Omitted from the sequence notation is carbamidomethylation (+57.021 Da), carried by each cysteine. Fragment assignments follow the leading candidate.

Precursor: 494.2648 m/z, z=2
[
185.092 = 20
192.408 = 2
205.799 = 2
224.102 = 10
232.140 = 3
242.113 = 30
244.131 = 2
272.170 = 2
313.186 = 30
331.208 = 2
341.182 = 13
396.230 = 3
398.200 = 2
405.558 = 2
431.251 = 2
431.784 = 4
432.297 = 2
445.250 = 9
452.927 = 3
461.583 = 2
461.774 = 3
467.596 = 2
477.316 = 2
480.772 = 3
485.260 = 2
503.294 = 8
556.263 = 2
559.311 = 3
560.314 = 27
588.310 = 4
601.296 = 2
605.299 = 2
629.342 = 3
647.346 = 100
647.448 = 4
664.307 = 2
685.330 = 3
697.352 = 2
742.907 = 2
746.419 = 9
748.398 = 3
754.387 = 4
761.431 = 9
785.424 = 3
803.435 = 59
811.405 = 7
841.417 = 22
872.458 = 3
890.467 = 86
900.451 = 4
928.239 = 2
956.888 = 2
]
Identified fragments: 185.092 is b_2; 224.102 is b_3-H2O; 232.140 is y_2; 242.113 is b_3; 313.186 is a_4; 331.208 is y_3; 341.182 is b_4; 485.260 is parent-H2O^2+; 503.294 is y_5; 560.314 is y_6; 647.346 is y_7; 746.419 is y_8; 785.424 is y_9-H2O; 803.435 is y_9; 872.458 is y_10-H2O; 890.467 is y_10
Proposed sequence: PSGVSGATVGR (near certain, 99%)
Modified residues: none; Calculated mass: 986.5145 Da; Error: +0.5 ppm; From protein: Protein ARK2N (ARK2N, Q96B23); Location: 128-138; Observed mass: 986.515 Da

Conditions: The specimen is from Homo sapiens. The sample: strain: BT-474; material: cultured breast cancer cells; extract: phosphopeptide enrichment; fraction: 2. Dissociation method: HCD.